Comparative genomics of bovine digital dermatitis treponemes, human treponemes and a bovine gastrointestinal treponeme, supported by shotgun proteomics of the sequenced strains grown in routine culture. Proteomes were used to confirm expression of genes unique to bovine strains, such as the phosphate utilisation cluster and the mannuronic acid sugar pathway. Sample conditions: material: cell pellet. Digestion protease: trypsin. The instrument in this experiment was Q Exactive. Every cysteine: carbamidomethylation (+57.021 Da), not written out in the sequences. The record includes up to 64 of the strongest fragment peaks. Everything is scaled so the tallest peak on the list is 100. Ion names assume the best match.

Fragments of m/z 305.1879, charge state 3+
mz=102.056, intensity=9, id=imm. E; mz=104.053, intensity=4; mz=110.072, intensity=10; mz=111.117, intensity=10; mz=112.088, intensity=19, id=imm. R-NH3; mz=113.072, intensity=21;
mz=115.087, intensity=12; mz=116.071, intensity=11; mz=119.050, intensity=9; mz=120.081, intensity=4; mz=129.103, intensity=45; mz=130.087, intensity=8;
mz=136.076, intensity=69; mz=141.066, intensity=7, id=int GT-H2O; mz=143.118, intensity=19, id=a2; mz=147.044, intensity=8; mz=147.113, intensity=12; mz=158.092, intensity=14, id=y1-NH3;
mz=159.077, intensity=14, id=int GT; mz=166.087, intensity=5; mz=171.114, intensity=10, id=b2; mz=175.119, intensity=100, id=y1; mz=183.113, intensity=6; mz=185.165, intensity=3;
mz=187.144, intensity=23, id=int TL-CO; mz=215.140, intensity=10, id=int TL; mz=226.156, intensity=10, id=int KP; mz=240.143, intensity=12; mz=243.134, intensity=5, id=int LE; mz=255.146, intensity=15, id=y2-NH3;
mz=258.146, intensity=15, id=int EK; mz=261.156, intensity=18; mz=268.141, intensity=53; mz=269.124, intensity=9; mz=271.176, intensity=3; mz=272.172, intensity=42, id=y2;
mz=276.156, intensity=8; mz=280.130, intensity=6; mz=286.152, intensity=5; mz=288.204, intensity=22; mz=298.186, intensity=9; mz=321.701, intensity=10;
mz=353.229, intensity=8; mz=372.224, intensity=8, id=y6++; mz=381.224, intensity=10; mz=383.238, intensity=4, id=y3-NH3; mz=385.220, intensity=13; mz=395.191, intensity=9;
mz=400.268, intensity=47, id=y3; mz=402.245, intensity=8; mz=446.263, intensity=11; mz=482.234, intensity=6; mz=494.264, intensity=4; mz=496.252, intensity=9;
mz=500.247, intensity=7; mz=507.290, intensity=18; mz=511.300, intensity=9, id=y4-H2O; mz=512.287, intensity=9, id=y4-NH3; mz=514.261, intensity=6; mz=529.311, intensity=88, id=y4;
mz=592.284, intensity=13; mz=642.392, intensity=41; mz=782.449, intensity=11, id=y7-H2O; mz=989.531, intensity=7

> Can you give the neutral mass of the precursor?
Evaluating 3 × (m/z − 1.00728) gives 912.542 Da.

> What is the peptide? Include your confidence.
1) LGTLEKPR, near certain, 99%